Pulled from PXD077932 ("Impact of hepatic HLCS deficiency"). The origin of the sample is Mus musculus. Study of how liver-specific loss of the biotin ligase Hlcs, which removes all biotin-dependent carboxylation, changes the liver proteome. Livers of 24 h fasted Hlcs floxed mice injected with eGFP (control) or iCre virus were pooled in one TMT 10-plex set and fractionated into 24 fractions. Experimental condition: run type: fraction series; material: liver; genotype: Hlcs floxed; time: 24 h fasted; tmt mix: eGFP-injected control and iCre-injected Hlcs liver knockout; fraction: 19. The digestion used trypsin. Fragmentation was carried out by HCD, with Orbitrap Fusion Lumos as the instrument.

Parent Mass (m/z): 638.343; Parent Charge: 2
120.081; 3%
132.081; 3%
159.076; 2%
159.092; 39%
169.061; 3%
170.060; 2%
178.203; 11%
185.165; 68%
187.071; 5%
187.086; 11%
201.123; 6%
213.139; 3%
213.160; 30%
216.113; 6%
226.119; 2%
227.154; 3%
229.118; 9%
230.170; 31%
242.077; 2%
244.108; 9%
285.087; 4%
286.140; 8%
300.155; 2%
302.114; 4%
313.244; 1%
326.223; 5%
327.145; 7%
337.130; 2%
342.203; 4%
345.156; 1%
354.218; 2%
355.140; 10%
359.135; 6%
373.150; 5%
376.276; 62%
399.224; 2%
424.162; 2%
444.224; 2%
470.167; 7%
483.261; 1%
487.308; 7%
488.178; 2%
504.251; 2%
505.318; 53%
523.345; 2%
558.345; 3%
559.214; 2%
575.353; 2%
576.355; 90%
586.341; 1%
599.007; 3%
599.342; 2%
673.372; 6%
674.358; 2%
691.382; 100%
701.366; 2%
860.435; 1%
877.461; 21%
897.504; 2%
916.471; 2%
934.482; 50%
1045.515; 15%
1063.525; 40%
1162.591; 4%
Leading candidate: IVEGWDAEK[TMT6plex] (almost certain)
Formula: C55[13C]4H91N12[15N]O18 | Calculated mass: 1274.6710 Da | Matched intensity: 88% | Bond coverage: 8 of 8 | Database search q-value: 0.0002 | Source protein: Prothrombin (F2, P19221) | Precursor neutral mass: 1274.671 Da | Order not shown by the fragments: none
Peak labels: y1 at 376.276, y2 at 505.318, y3 at 576.355, y4 at 691.382, y5 at 877.461, y6 at 934.482, y7 at 1063.525, y8 at 1162.591, b2 at 213.160, b3 at 342.203, b4 at 399.224, y2-18 at 487.308, y3-18 at 558.345, y4-18 at 673.372, y4-17 at 674.358, y5-17 at 860.435, y6-18 at 916.471, y7-18 at 1045.515, a2 at 185.165, int EG-28 at 159.076, int EG-18 at 169.061, int EG at 187.071, int VE-28 at 201.123, int GW-28 at 216.113, int VE at 229.118, int GW at 244.108, int VEG at 286.140, int WD at 302.114, int EGW-18 at 355.140, int GWD at 359.135, int EGW at 373.150, int EGWD at 488.178, W immonium at 159.092, cleaved tag at 230.170